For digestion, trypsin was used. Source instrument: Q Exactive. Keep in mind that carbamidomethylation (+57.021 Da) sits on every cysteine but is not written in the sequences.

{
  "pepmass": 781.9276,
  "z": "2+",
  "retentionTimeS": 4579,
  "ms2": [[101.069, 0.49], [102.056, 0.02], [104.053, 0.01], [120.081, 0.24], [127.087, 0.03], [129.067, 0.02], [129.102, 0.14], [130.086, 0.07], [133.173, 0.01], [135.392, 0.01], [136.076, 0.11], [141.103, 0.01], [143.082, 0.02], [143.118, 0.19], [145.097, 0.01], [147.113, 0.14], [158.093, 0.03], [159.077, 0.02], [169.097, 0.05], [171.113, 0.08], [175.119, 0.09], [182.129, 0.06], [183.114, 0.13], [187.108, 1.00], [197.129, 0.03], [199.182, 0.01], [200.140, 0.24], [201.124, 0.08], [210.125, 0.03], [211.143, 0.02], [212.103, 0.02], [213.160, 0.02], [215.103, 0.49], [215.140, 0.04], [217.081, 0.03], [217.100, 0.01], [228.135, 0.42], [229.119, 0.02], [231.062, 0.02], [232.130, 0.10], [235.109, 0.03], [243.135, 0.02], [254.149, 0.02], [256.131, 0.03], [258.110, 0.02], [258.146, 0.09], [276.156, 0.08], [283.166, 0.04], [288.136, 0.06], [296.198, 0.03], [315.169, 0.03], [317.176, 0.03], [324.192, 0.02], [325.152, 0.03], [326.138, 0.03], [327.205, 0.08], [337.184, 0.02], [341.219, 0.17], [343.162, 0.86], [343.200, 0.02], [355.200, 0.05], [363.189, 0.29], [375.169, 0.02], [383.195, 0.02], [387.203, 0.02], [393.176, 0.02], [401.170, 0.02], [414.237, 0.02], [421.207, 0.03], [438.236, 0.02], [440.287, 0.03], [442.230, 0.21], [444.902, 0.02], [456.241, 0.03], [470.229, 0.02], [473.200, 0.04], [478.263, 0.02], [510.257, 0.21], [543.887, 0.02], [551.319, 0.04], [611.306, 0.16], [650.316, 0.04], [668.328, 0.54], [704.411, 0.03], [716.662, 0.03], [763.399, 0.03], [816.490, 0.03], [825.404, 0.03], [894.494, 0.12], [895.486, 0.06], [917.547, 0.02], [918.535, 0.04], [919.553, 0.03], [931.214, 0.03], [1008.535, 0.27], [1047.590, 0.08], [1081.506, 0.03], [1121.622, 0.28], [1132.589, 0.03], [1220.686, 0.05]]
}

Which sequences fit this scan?
DVQVLNLLGTFSEK - 99%

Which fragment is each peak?
147.113 y_1 +K, 276.156 y_2 +E, 363.189 y_3 +S, 510.257 y_4 +F, 611.306 y_5 +T, 668.328 y_6 +G, 894.494 y_8 +LL, 1008.535 y_9 +N, 1121.622 y_10 +L, 1220.686 y_11 +V, 215.103 b_2 +DV, 343.162 b_3 +Q, 442.230 b_4 +V, 129.102 y_1-H2O, 130.086 y_1-NH3, 258.146 y_2-H2O, 650.316 y_6-H2O, 763.399 y_7-H2O, 325.152 b_3-H2O, 326.138 b_3-NH3, 187.108 a_2, 315.169 a_3, 414.237 a_4, 143.118 int LG-CO, 159.077 int GT, 171.113 int LG, 200.140 int VQ-CO, 213.160 int VL, 217.081 int SE, 217.100 int FS-H2O, 228.135 int VQ, 235.109 int FS, 327.205 int VQV, 341.219 int QVL, 393.176 int GTFS, 440.287 int VQVL, 102.056 Imm-E, 120.081 Imm-F

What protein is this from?
Uncharacterized protein (HMPREF9195_00387, A0AA87NRP8, Treponema medium), residues 107 to 120.